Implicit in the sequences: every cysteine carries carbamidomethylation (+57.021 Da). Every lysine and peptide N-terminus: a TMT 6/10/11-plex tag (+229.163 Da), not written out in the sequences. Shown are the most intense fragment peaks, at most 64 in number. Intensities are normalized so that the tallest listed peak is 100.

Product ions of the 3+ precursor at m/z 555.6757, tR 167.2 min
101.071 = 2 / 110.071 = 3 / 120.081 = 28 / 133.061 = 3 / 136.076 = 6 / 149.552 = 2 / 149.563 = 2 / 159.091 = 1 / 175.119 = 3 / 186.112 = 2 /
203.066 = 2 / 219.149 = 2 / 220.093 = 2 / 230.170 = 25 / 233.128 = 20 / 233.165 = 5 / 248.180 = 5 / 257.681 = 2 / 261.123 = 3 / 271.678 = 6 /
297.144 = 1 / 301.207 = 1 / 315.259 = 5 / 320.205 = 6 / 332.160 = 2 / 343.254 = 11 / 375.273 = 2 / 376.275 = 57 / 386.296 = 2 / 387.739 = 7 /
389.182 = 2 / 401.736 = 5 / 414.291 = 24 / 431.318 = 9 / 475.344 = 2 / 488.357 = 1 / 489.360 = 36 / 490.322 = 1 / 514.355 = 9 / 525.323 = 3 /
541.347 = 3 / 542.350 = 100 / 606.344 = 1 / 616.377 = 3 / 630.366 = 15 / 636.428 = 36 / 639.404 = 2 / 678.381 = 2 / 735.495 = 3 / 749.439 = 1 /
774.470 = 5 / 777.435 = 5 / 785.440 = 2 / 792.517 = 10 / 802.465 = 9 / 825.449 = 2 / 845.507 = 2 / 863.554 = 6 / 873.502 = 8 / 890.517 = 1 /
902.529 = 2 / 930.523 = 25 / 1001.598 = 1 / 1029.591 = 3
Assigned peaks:
ion	m/z
b3	542.350
y1	376.275
y3	636.428
y2	489.360
imm(F)	120.081
intact tag	230.170
b7	930.523
b2	414.291
PY-CO internal	233.128
b1	343.254
y5	792.517
b5	802.465
a3	514.355
b6	873.502
y6	863.554
imm(Y)	136.076
a1	315.259
a5	774.470
PY internal	261.123
b8	1029.591
y4	735.495
b3-NH3	525.323
PYA internal	332.160
QPY internal	389.182
a6	845.507
b5-NH3	785.440
b4	639.404
imm(Q)	101.071
a2	386.296
a7	902.529
a8	1001.598
First choice: LAQPYAGVFLK, 99%
Molecular formula: C75[13C]8H131N15[15N]2O18; Calculated monoisotopic mass: 1664.0067 Da; Bonds covered: 10 of 10; Source protein: Lon protease homolog, mitochondrial (LONP1, A0A8D1J7Z7); Taxon: Sus scrofa; Measured neutral mass: 1664.005 Da; Stretches of unproven order: none

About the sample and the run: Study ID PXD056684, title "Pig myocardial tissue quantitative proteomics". The biological source of the sample is Sus scrofa domesticus. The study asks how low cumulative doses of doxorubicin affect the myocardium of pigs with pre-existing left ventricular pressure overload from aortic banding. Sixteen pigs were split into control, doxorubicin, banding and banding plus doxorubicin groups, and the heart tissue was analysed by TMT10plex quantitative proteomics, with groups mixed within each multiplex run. Recorded for this sample: strain: Large White; material: myocardial tissue. The digesting enzyme was trypsin. Instrument used: Orbitrap Fusion. Fragmentation used: HCD.